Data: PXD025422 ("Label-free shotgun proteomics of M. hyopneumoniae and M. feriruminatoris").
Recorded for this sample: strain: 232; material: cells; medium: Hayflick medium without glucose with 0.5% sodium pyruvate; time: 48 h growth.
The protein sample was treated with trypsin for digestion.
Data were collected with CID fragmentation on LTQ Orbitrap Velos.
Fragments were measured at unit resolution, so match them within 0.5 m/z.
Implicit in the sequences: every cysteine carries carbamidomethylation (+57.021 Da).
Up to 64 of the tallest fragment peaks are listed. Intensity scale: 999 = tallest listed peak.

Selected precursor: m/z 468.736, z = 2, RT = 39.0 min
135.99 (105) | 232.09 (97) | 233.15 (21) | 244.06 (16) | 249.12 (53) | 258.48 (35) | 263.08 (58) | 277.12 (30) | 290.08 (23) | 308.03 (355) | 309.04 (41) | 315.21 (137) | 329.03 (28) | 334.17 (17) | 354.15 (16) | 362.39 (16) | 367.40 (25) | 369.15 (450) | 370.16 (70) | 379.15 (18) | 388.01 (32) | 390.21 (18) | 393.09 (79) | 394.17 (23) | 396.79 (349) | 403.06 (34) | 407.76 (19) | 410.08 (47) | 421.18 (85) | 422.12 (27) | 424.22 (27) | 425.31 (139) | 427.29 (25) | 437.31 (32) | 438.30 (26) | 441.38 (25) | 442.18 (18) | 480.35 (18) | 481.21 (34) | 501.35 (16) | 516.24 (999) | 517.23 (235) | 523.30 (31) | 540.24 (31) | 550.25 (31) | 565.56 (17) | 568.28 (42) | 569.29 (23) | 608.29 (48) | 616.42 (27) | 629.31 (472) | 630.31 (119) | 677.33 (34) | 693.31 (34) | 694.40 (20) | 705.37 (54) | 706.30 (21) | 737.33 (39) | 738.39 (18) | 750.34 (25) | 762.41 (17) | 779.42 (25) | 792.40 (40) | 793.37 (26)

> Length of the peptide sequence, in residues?
8 residues long.

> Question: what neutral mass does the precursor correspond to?
The neutral mass is 935.457 Da, from (m/z − 1.00728) × 2.

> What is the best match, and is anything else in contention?
SGYLFHGR (confidence 99%)

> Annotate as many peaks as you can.
232.09 = y2 | 369.15 = y3 | 516.24 = y4 | 629.31 = y5 | 315.21 = y5(2+) | 792.40 = y6 | 396.79 = y6(2+) | 425.31 = y7(2+) | 308.03 = b3 | 421.18 = b4 | 568.28 = b5 | 705.37 = b6 | 290.08 = b3-18 | 550.25 = b5-18 | 540.24 = a5 | 677.33 = a6 | 135.99 = imm. Y | 370.16 = y3 isotope | 422.12 = b4 isotope | 517.23 = y4 isotope | 630.31 = y5 isotope | 706.30 = b6 isotope | 793.37 = y6 isotope